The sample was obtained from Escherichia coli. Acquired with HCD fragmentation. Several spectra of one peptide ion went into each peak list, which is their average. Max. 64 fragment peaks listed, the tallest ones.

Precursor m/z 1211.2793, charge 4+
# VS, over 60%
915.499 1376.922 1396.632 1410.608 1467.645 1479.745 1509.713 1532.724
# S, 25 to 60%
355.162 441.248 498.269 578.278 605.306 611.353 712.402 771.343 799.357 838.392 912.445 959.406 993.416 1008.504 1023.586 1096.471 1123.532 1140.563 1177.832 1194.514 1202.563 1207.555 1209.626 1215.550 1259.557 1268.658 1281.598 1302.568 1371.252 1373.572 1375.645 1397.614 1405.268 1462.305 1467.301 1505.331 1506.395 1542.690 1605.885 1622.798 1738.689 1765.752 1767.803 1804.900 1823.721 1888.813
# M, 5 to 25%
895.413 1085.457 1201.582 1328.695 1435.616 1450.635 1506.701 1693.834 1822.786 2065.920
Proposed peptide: AQQLGITPEQMIGEMSQEHQTDFAGFN[+0.9840]ISYDN[+0.9840]YHSTHSEENR, probability 35%; alternatively AQQLGITPEQ[+0.9840]MIGEMSQEHQTDFAGFN[+0.9840]ISYDNYHSTHSEENR, probability 10%; alternatively AQQLGITPEQMIGEMSQ[+0.9840]EHQTDFAGFN[+0.9840]ISYDNYHSTHSEENR, probability 5%
Same sequence; the site is what is uncertain.
Annotated peaks, taking the likeliest candidate: 1479.745 [b14-NH3], 712.402 [b7], 959.406 [y8], 498.269 [b5], 611.353 [b6], 441.248 [b4], 1096.471 [y9], 1259.557 [y10], 771.343 [y6], 1888.813 [y32^2+], 2065.920 [y35^2+]